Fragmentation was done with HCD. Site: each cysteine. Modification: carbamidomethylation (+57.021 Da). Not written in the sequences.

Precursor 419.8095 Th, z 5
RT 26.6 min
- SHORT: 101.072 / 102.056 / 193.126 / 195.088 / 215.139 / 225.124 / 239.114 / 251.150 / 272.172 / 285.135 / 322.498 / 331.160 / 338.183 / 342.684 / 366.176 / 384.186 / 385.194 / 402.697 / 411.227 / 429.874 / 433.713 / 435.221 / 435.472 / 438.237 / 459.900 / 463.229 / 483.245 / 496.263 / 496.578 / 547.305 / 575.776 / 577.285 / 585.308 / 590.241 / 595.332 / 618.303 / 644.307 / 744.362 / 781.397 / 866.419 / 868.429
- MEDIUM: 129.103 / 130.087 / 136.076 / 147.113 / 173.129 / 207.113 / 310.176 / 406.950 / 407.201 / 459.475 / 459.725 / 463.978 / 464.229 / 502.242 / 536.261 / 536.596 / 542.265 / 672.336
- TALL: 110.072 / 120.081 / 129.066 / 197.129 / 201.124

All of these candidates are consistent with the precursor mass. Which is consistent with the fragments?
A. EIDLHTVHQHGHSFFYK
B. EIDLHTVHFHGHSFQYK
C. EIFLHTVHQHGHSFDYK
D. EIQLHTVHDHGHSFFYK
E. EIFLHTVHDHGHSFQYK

Choose B, EIDLHTVHFHGHSFQYK. The counts of b and y ions that match are 10 for A, 16 for B, 4 for C, 4 for D and 9 for E.

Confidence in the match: 0.99
Ion assignments:
Q immonium 101.072
a(1) 102.056
H immonium 110.072
F immonium 120.081
y(1)-H2O 129.103
y(1)-NH3 130.087
Y immonium 136.076
y(1) 147.113
int. TV-CO 173.129
int. HG 195.088
int. TV 201.124
a(2) 215.139
b(2)-H2O 225.124
int. HT 239.114
int. LH 251.150
int. HF 285.135
y(2) 310.176
int. HTV 338.183
int. DLH 366.176
y(9)+++ 384.186
y(10)+++ 429.874
y(7)++ 433.713
y(3) 438.237
y(12)+++ 496.578
y(8)++ 502.242
y(13)+++ 542.265
y(9)++ 575.776
y(4) 585.308
y(15)+++ 618.303
y(10)++ 644.307
y(5) 672.336
y(12)++ 744.362
y(7) 866.419